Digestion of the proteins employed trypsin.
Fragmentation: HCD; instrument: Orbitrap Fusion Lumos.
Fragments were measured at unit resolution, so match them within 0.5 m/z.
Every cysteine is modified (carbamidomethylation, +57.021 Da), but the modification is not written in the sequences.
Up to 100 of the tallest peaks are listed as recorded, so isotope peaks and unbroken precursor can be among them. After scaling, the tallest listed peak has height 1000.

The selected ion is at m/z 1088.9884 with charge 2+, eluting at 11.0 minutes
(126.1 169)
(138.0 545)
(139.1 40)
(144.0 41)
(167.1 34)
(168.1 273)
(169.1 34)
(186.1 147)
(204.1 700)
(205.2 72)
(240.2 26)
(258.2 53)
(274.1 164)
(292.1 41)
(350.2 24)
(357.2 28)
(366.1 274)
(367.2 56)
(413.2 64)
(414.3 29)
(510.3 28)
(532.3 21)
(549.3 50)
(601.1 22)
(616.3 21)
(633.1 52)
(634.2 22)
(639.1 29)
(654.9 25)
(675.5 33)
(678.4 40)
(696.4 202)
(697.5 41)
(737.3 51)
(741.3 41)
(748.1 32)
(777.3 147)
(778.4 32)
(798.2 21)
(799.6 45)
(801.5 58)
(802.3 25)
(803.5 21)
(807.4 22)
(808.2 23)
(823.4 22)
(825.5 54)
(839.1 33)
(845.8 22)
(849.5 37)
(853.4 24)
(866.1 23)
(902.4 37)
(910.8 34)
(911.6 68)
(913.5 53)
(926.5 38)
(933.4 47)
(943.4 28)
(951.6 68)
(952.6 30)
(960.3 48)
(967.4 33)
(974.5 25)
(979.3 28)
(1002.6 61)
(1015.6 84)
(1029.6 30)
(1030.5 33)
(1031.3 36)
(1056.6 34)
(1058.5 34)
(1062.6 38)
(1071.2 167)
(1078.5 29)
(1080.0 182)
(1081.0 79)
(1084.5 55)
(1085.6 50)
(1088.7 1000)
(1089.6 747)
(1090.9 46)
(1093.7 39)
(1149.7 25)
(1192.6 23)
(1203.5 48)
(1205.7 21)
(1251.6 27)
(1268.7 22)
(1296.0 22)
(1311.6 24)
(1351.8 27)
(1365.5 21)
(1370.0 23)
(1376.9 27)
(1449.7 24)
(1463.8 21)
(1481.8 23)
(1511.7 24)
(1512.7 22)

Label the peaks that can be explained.
413.2	y3 +HQE
696.4	y6 +PGE
825.5	y7 +E
926.5	y8 +T
1084.5	y10 +GT
1311.6	y12 +NI
357.2	b3 +EKV
737.3	b6 +HEN
1093.7	b9 +ENI
1251.6	b11 +GT
1481.8	b13 +TE
678.4	y6-H2O
807.4	y7-H2O
240.2	b2-H2O
849.5	b7-NH3
1463.8	b13-H2O
1015.6	b18²⁺ or y18-H2O²⁺
1080.0	precursor-H2O²⁺
697.5	y6 13C

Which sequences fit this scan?
1) EKVHENENIGTTEPGEHQE (prob. 0.99)

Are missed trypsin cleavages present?
The peptide has 1, after K2.

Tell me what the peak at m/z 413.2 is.
Peak m/z 413.2 -> y3: the last 3 residues (HQE), charge 1+.

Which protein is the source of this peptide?
SPARC-like protein 1 (SPARCL1, Q14515), residues 388 to 406.